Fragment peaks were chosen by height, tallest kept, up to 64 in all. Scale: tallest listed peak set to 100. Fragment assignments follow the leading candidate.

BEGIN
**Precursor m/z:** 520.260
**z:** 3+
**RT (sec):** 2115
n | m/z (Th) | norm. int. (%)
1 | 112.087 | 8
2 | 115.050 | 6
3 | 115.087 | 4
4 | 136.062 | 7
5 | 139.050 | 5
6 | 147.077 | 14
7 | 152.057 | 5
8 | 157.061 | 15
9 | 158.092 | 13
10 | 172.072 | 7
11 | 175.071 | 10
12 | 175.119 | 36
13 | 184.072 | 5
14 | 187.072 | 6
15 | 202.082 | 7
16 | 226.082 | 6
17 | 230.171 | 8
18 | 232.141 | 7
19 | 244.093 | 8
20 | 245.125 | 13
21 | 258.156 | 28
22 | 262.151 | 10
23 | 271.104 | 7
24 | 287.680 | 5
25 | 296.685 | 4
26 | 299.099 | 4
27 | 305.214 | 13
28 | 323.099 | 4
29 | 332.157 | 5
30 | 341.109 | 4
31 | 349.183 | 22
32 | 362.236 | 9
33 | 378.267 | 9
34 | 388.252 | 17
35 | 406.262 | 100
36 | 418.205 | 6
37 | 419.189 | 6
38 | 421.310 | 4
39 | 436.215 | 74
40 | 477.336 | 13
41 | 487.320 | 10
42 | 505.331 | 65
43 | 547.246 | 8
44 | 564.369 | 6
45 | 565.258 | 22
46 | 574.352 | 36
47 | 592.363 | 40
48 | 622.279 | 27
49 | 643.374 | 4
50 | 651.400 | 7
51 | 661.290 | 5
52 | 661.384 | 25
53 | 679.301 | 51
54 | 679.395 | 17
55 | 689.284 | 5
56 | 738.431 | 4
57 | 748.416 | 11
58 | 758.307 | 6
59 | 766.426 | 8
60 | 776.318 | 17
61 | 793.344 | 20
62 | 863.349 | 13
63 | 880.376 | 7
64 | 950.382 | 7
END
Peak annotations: 175.119 y1 +R; 262.151 y2 +S; 349.183 y3 +S; 436.215 y4 +S; 565.258 y5 +E; 622.279 y6 +G; 679.301 y7 +G; 793.344 y8 +N; 880.376 y9 +S; 406.262 b1 +[TMTpro]-T; 505.331 b2 +V; 592.363 b3 +S; 679.395 b4 +S; 766.426 b5 +S; 158.092 y1-NH3; 245.125 y2-NH3; 332.157 y3-NH3; 418.205 y4-H2O; 419.189 y4-NH3; 547.246 y5-H2O; 661.290 y7-H2O; 776.318 y8-NH3; 863.349 y9-NH3; 950.382 y10-NH3; 487.320 b2-H2O; 574.352 b3-H2O; 661.384 b4-H2O; 748.416 b5-H2O; 378.267 a1; 477.336 a2; 564.369 a3; 651.400 a4; 738.431 a5; 115.050 internal-GG; 147.077 internal-SS-CO; 157.061 internal-SS-H2O; 172.072 internal-NG; 175.071 internal-SS; 184.072 internal-SN-H2O; 187.072 internal-GE; 202.082 internal-SN; 226.082 internal-GGE-H2O; 244.093 internal-GGE; 112.087 imm R-NH3; 305.214 whole tag
Candidates, best first: {"[TMTpro]-TVSSSNGGESSSR": "secure, 99%"}
Protein match: PEST proteolytic signal-containing nuclear protein (PCNP, Q8WW12)
Position in protein: 35-47
Observed mass: 1557.758 Da

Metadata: Sample: Homo sapiens. Enzyme: trypsin. Fragment spectra were generated by HCD and measured on Orbitrap Exploris 480.